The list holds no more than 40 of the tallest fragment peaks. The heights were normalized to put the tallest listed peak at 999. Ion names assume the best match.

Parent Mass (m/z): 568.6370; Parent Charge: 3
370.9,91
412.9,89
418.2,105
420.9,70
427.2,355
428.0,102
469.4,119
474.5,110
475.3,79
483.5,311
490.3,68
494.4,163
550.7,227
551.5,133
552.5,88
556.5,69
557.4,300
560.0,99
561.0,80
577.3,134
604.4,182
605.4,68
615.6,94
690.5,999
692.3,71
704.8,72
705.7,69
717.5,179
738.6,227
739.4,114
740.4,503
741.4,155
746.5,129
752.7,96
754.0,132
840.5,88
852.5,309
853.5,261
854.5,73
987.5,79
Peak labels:
m/z 604.4: y5
m/z 717.5: y6
m/z 840.5: b7
m/z 420.9: b7^2
m/z 987.5: b8
m/z 494.4: b8^2
m/z 550.7: b9^2
m/z 615.6: b10^2
m/z 605.4: y5 13C
Putative peptide: LNDLQQQFLELQSK - 90%
Modifications: none
Molecular formula: C75H122N20O25
Mass error: +0.1 ppm
Matched intensity: 17%
Cleavages seen: 4 of 13
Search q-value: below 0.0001
Neutral mass: 1702.889 Da
Order not fixed by the main ion series: L1-Q7, L11-K14

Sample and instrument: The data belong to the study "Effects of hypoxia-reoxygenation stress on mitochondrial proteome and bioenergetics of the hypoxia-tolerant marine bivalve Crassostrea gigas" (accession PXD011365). In terms of species, the sample is from Magallana gigas. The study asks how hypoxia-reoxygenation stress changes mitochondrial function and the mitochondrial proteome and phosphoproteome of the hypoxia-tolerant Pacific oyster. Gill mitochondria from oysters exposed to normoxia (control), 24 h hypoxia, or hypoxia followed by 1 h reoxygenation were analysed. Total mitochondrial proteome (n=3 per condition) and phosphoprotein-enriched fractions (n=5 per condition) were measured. Sample details: material: gill mitochondria; extract: phosphoprotein-enriched mitochondrial proteins. Digested with trypsin. Fragment tolerance: 0.5 m/z.